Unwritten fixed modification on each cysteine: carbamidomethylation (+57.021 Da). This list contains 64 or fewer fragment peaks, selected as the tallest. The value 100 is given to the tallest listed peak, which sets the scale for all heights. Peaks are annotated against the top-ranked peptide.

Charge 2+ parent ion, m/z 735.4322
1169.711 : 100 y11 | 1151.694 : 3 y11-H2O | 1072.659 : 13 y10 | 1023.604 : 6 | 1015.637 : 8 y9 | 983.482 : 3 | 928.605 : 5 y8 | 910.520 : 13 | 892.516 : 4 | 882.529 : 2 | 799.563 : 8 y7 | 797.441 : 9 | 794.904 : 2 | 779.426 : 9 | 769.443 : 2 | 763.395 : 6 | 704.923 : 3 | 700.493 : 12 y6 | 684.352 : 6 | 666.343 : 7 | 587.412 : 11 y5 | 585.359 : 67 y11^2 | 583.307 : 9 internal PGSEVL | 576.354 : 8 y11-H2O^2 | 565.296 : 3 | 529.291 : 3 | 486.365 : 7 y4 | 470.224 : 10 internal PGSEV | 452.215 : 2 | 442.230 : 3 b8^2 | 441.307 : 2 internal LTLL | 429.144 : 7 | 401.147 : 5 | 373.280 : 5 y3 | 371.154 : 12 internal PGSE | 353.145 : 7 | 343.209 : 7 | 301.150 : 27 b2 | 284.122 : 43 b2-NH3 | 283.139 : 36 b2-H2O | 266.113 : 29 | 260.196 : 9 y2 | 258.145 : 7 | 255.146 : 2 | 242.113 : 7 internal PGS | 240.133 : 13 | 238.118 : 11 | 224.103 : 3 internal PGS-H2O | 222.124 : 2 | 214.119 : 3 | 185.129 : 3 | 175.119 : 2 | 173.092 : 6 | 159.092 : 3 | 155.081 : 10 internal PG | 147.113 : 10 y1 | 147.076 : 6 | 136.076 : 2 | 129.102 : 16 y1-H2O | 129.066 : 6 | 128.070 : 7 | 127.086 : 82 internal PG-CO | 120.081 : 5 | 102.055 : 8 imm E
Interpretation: [Carbamyl]-EKPGSEVLTLLLK (very high, 99%)
Mods: carbamylation on the N-terminus
Molecular formula: C66H116N16O21
Calculated mass: 1468.8501 Da
Precursor mass error: -0.2 ppm
Share of listed intensity explained: 71%
Protein: Telomere-associated protein RIF1 (RIF1, Q5UIP0)
Order not fixed by the main ion series: E1-K2

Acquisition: Sample species: Homo sapiens. The sample: strain: LoVo. Peptides were produced with trypsin as the protease. Method used for fragmentation: HCD.